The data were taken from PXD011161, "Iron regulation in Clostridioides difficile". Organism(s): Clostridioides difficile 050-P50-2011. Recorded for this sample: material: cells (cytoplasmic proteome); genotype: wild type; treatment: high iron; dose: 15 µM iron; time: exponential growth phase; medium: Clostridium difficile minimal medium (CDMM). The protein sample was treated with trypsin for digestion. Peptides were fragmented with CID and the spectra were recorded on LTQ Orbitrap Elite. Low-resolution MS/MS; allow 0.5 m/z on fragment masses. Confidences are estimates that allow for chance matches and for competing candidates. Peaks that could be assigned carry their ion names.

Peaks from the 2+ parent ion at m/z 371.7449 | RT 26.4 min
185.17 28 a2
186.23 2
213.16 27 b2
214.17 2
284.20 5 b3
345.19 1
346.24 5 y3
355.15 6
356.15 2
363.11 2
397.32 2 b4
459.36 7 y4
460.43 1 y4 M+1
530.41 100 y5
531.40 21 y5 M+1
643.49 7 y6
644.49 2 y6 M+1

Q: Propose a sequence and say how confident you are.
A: VLAIAQK (0.98)